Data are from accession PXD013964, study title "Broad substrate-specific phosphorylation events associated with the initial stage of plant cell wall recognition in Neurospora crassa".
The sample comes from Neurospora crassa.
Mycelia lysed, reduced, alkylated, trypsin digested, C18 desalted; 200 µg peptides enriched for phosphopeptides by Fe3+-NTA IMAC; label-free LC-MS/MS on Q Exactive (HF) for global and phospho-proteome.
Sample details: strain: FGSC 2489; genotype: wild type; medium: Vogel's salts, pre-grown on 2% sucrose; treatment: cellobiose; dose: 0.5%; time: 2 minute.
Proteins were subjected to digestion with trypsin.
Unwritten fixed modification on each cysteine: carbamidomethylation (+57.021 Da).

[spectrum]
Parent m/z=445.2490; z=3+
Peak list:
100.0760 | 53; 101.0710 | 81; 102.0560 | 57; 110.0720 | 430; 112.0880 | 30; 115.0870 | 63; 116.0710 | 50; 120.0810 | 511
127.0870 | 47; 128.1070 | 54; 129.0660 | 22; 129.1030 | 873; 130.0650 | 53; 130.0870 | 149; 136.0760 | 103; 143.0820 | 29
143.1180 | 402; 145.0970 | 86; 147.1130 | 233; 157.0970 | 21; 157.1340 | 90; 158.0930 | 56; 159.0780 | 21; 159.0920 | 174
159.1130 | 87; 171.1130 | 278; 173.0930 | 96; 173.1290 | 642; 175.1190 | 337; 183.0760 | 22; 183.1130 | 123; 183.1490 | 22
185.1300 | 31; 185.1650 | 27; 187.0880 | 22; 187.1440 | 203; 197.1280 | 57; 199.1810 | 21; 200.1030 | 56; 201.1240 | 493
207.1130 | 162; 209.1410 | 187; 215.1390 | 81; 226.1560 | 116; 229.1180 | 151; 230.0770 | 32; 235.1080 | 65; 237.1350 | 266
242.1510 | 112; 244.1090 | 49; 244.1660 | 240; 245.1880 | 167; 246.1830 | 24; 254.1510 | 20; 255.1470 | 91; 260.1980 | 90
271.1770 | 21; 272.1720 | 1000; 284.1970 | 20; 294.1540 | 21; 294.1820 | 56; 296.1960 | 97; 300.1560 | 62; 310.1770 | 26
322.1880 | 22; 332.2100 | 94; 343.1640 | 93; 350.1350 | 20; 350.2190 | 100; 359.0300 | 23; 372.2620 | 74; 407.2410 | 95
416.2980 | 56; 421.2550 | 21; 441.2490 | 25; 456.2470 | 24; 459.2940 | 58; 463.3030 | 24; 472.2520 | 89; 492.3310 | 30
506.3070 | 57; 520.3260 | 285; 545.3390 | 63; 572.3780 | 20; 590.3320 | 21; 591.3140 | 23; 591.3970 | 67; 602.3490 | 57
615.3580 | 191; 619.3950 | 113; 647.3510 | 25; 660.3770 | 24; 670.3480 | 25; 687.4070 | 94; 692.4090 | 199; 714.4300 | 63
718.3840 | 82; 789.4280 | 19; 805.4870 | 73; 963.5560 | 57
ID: VEAAGTIFEIKR (highly likely, 90%)
Formula: C60H100N16O18
Calculated mass: 1332.7402 Da
Matched intensity: 18%
Species: Neurospora crassa
Stretches of unproven order: V1-E2, G5-T6, I10-K11
Peak annotations:
175.1190	y1
416.2980	y3
545.3390	y4
692.4090	y5
805.4870	y6
963.5560	y8
229.1180	b2
300.1560	b3
158.0930	y1-NH3
201.1240	a2
102.0560	E immonium
112.0880	R-NH3 immonium
120.0810	F immonium